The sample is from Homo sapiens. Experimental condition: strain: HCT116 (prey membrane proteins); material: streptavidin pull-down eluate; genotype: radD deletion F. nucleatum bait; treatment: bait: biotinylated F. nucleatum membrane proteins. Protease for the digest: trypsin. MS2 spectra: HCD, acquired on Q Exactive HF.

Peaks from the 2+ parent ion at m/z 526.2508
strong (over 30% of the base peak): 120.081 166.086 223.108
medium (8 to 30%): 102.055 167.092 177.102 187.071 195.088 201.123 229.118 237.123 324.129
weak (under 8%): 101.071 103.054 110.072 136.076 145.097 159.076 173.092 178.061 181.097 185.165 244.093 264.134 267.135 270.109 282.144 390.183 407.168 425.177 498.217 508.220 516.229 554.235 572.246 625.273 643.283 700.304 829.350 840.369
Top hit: VEGTEPTTAF [65%]
Precursor neutral mass: 1050.487 Da
Assignments:
mz,ion
102.06,immonium E
120.08,immonium F
145.10,internal-TA-CO
159.08,internal-GT
166.09,y1
173.09,internal-TA
187.07,internal-EG
201.12,a2
229.12,b2
237.12,y2
498.22,b5-H2O
516.23,b5